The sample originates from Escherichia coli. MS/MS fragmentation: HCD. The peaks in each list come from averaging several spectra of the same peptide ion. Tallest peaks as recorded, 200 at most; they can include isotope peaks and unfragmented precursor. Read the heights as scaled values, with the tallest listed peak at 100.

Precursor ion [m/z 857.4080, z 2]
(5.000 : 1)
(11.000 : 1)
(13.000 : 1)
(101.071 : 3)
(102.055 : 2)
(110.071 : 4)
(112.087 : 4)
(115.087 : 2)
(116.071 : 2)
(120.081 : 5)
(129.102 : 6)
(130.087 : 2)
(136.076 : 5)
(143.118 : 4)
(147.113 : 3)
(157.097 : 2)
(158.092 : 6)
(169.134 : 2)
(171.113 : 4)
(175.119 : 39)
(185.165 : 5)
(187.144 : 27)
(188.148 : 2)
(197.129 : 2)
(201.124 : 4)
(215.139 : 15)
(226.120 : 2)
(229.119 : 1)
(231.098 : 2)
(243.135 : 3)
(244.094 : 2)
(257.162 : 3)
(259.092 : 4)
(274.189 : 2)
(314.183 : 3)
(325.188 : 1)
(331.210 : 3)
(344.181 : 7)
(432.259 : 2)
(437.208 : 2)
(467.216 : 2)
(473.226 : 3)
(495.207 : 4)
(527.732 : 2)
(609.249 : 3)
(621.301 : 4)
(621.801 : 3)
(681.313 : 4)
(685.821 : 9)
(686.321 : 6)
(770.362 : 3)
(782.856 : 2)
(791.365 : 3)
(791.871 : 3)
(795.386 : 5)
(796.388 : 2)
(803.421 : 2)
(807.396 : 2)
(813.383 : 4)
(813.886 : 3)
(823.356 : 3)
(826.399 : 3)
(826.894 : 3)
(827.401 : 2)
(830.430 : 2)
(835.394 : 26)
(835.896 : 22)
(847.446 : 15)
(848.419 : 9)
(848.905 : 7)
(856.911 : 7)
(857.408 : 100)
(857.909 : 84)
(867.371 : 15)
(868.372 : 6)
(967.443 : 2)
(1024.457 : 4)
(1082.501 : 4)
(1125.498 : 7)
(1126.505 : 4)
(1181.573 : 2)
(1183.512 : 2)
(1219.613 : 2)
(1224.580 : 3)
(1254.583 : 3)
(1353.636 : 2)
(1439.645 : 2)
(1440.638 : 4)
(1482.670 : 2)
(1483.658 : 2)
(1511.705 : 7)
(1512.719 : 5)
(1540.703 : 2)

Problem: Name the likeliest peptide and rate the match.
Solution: TLEEVTGDQMGVTGVR with a sodium ion in place of a proton (+21.982 Da); the site is not settled, 99%

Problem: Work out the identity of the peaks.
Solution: 101.07 Imm-Q, 102.06 Imm-E, 112.09 Imm-R-NH3, 129.10 GV-CO internal, 157.10 GV internal, 158.09 y1-NH3, 175.12 y1, 187.14 a2, 188.15 a2+i, 197.13 b2-H2O, 201.12 VT internal, 215.14 b2, 243.14 LE internal, 244.09 DQ internal, 257.16 y2-NH3, 274.19 y2, 314.18 y3-NH3, 331.21 y3, 344.18 b3, 432.26 y4, 467.22 a4, 473.23 y9-NH3^2, 495.21 b4, 685.82 y13^2, 686.32 y13^2+i, 847.45 y8, 848.91 precursor-NH3^2, 857.41 precursor^2, 857.91 precursor^2+i, 867.37 b8, 868.37 b8+i, 1219.61 y12, 1440.64 b14

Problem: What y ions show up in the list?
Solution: y1, y2, y3, y4, y8, y12 and y13.